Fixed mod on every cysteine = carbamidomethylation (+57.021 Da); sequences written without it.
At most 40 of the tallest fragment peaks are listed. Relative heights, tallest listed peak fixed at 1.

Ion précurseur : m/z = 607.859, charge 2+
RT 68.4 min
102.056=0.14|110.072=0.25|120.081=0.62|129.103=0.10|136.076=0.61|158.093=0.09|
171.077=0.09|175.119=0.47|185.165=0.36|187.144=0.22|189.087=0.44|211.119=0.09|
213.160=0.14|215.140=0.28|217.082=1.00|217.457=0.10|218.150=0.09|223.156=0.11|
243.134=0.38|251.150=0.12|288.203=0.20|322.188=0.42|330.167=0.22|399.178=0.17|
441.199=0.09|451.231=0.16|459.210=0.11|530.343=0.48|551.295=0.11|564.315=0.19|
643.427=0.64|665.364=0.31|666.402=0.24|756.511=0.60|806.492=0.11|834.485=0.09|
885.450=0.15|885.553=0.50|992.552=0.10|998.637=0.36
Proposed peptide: SELELLK[GG]LR
Estimated probability: 0.99
Modifications: a diglycine remnant of ubiquitin on K7; Chemical formula: C53H95N15O17; Matched intensity: 55%; Cleavages seen: 7 of 8; Protein: Xaa-Arg dipeptidase (PM20D2, Q8IYS1); Position in protein: 18-26; Species: Homo sapiens; Measured neutral mass: 1213.703 Da
Annotated peaks:
175.119 → y1 +R
288.203 → y2 +L
530.343 → y3 +K[GG]
643.427 → y4 +L
756.511 → y5 +L
885.553 → y6 +E
998.637 → y7 +L
217.082 → b2 +SE
330.167 → b3 +L
459.210 → b4 +E
158.093 → y1-NH3
441.199 → b4-H2O
189.087 → a2
215.140 → EL-CO internal
243.134 → EL internal
102.056 → immonium E
Looks chimeric with: LVARPEPATGYTLEFR (3+), giving b2 213.160, y2 322.188, y3 451.231, y4 564.315, y5 665.364, b8 834.485, y7 885.450, b10 992.552

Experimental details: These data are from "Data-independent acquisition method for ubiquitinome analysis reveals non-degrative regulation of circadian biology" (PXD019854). Organism: Homo sapiens. Sample conditions: strain: U2OS; material: cells; treatment: MG132 (proteasome inhibitor); dose: 10 µM; time: 4 h; medium: DMEM with 10% fetal bovine serum; extract: diGly (K-ε-GG) antibody enrichment; fraction: pool P2. The digesting enzyme was trypsin. MS2 spectra: HCD, acquired on Q Exactive.